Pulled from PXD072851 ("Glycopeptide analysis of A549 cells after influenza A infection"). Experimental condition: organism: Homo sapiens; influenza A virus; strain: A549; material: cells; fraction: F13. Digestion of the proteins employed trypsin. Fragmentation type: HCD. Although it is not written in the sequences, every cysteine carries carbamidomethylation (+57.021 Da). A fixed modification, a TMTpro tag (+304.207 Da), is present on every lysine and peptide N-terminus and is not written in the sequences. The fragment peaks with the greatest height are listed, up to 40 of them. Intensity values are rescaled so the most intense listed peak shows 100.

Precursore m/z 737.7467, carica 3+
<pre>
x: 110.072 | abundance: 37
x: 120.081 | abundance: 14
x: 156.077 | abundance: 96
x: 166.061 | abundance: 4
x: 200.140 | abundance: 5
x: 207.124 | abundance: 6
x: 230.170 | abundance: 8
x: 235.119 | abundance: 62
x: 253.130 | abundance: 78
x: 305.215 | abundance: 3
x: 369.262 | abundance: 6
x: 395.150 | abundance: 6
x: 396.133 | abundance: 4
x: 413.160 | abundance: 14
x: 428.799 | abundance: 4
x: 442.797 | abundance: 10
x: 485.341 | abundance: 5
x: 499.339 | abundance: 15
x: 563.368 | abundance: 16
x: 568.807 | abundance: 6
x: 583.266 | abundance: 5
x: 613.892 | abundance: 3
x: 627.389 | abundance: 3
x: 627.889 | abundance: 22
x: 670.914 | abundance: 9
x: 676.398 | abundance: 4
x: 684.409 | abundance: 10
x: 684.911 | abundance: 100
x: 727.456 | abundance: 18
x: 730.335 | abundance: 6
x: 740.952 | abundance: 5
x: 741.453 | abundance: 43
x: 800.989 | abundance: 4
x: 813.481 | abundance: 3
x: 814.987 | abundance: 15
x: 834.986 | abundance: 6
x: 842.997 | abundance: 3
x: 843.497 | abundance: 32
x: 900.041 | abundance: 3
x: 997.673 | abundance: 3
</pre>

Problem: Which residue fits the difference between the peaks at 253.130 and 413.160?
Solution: Delta = 160.030; match: cysteine (C) with carbamidomethylation (residue mass 160.031).

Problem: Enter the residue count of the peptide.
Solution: Residue count: 13.

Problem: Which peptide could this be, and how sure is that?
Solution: {"KFIQENIFGICPH": "secure"}

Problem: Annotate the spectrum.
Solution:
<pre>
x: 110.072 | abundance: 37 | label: H immonium
x: 120.081 | abundance: 14 | label: F immonium
x: 156.077 | abundance: 96 | label: y1
x: 166.061 | abundance: 4 | label: ?
x: 200.140 | abundance: 5 | label: ?
x: 207.124 | abundance: 6 | label: ?
x: 230.170 | abundance: 8 | label: ?
x: 235.119 | abundance: 62 | label: y2-H2O
x: 253.130 | abundance: 78 | label: y2
x: 305.215 | abundance: 3 | label: intact tag
x: 369.262 | abundance: 6 | label: b1++
x: 395.150 | abundance: 6 | label: y3-H2O
x: 396.133 | abundance: 4 | label: ?
x: 413.160 | abundance: 14 | label: y3
x: 428.799 | abundance: 4 | label: ?
x: 442.797 | abundance: 10 | label: b2++
x: 485.341 | abundance: 5 | label: ?
x: 499.339 | abundance: 15 | label: b3++
x: 563.368 | abundance: 16 | label: b4++
x: 568.807 | abundance: 6 | label: ?
x: 583.266 | abundance: 5 | label: y5
x: 613.892 | abundance: 3 | label: ?
x: 627.389 | abundance: 3 | label: ?
x: 627.889 | abundance: 22 | label: b5++
x: 670.914 | abundance: 9 | label: ?
x: 676.398 | abundance: 4 | label: b6-NH3++
x: 684.409 | abundance: 10 | label: ?
x: 684.911 | abundance: 100 | label: b6++
x: 727.456 | abundance: 18 | label: ?
x: 730.335 | abundance: 6 | label: y6
x: 740.952 | abundance: 5 | label: ?
x: 741.453 | abundance: 43 | label: b7++
x: 800.989 | abundance: 4 | label: ?
x: 813.481 | abundance: 3 | label: ?
x: 814.987 | abundance: 15 | label: b8++
x: 834.986 | abundance: 6 | label: b9-NH3++
x: 842.997 | abundance: 3 | label: ?
x: 843.497 | abundance: 32 | label: b9++
x: 900.041 | abundance: 3 | label: b10++
x: 997.673 | abundance: 3 | label: b3
</pre>

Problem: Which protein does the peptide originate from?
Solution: Protein disulfide-isomerase A3 (PDIA3, P30101, Homo sapiens), residues 234 to 246.